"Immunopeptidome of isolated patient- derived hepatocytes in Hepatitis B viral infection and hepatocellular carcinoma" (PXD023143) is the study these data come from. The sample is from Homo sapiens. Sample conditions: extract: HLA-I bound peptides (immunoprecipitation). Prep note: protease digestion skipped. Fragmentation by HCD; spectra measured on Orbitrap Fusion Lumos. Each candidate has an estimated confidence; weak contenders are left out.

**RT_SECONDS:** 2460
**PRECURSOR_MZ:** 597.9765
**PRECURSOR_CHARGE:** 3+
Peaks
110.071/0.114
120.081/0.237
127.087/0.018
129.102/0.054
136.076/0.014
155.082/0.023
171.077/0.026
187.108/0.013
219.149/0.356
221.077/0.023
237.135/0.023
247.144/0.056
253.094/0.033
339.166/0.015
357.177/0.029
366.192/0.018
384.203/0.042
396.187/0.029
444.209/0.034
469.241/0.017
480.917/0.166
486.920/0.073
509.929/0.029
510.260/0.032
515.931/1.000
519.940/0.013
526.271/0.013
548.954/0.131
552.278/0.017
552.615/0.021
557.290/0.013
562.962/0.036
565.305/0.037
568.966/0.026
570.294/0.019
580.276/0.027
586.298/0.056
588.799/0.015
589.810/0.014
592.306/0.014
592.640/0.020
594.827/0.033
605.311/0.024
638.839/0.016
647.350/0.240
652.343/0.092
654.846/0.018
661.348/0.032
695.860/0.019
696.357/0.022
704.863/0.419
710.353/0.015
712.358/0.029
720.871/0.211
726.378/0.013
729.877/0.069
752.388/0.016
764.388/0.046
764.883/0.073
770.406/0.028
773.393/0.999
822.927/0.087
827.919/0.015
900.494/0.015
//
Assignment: FVHDNYVIRRTAVDS
Match confidence: 90%
Modified residues: none
Molecular formula: C79H122N24O24
Intensity explained: 73%
Backbone bonds with an ion: 5 of 14
From protein: Carbamoyl-phosphate synthase [ammonia], mitochondrial (CPS1, P31327)
Location: 1445-1459
Species: Homo sapiens
Measured neutral mass: 1790.908 Da
Order not shown by the fragments: N5-V13, D14-S15
Fragment matches: imm H at 110.071, imm F at 120.081, imm Y at 136.076, a2 at 219.149, y2 at 221.077, int. VH at 237.135, b2 at 247.144, int. HD at 253.094, b3-H2O at 366.192, b3 at 384.203, y13³⁺ at 515.931, y14³⁺ at 548.954, precursor-NH3³⁺ at 592.306, precursor-NH3³⁺ 13C at 592.640, y11-NH3²⁺ at 638.839, y11²⁺ at 647.350, y12-H2O²⁺ at 695.860, y12-NH3²⁺ at 696.357, y12²⁺ at 704.863, y13-H2O²⁺ at 764.388, y13-NH3²⁺ at 764.883, y13²⁺ at 773.393, y14²⁺ at 822.927, y8-NH3 at 900.494